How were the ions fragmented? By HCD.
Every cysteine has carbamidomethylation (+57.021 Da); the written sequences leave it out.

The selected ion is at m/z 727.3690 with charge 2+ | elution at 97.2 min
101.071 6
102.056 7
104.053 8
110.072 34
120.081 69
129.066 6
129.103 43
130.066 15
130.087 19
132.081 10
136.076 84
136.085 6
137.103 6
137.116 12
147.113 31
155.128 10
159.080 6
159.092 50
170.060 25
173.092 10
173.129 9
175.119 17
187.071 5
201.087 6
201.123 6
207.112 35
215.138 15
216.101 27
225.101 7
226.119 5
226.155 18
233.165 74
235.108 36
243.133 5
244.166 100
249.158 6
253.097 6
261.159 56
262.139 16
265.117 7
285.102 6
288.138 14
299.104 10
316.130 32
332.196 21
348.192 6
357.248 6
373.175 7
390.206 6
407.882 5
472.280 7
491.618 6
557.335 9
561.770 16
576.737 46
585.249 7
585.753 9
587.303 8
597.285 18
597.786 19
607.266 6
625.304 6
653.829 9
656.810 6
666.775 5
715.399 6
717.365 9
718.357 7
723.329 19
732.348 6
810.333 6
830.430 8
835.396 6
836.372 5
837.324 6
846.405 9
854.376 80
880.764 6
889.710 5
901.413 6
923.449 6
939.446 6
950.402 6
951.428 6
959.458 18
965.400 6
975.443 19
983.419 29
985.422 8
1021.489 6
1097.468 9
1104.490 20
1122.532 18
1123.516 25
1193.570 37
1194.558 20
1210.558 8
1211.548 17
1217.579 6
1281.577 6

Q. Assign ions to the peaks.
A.
y1	147.113
y2	244.166
y3	357.248
y4	472.280
y5	587.303
y6	715.399
y7	830.430
y8	959.458
y9	1122.532
y9++	561.770
y10	1193.570
y10++	597.285
y11++	653.829
b2	261.159
b3	332.196
b9	1097.468
b10	1210.558
y1-H2O	129.103
y1-NH3	130.087
y2-H2O	226.155
a2	233.165
prec-H2O++	718.357
int(LAY)	348.192
Imm-E	102.056
Imm-F	120.081
Imm-Y	136.076
y10++ isotope	597.786

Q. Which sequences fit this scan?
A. FLAYEDKN[Deamidated]DIPK - 99%

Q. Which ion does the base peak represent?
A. For m/z 244.166, the assignment is y2: the last 2 residues (PK), charge 1+.

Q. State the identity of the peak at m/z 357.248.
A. Ion y3 is the peak at m/z 357.248: the last 3 residues (IPK), charge 1+.